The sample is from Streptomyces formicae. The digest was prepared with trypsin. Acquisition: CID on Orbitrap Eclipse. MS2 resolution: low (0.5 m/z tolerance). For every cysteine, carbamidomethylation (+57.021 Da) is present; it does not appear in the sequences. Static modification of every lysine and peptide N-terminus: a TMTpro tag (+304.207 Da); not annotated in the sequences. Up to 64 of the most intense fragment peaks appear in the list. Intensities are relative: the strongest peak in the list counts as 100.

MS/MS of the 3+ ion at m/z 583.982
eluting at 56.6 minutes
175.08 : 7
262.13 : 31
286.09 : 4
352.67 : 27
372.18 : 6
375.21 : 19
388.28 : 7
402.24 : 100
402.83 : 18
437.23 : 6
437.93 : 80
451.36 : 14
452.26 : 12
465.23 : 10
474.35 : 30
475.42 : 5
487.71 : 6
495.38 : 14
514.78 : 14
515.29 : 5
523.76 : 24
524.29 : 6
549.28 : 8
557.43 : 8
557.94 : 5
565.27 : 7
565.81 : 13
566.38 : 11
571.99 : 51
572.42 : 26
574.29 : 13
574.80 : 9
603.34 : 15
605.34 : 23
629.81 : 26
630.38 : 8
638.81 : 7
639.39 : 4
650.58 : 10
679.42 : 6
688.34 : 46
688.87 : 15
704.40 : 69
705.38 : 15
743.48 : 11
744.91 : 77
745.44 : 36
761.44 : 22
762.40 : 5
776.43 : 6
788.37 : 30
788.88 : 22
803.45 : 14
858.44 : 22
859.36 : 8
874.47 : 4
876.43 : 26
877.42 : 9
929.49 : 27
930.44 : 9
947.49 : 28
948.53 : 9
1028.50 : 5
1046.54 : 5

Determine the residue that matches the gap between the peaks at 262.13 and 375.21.
The spacing comes out at 113.08. That corresponds to leucine or isoleucine (L/I), residue mass 113.08.

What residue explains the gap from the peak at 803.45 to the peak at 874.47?
A gap of 71.02 fits alanine (A), residue mass 71.04.

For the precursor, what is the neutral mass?
Result 1748.924 Da; calc: (m/z − 1.00728) × 3.

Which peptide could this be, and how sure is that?
DGQVVADGTEVISR, probability 0.99

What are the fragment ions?
y1: 175.08
y2: 262.13
y6++ or b4++: 352.67
y7-H2O++: 372.18
y3: 375.21
b5++: 402.24
y9-H2O++: 465.23
y4: 474.35
y4 iso1: 475.42
b7++: 495.38
b8-H2O++ or y10-H2O++: 514.78
y10++ or b8++: 523.76
b9++: 574.29
y5: 603.34
b3: 605.34
b10-H2O++: 629.81
b10++: 638.81
b11-H2O++: 679.42
b11++: 688.34
y6 or b4: 704.40
b12++: 744.91
y7: 761.44
y7 iso1: 762.40
b13++: 788.37
b5: 803.45
y8-H2O: 858.44
y8-H2O iso1: 859.36
b6: 874.47
y8: 876.43
y8 iso1: 877.42
y9-H2O: 929.49
y9-H2O iso1: 930.44
y9: 947.49
y9 iso1: 948.53

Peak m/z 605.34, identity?
The identity of the m/z 605.34 peak is b3: the first 3 residues (DGQ), charge 1+.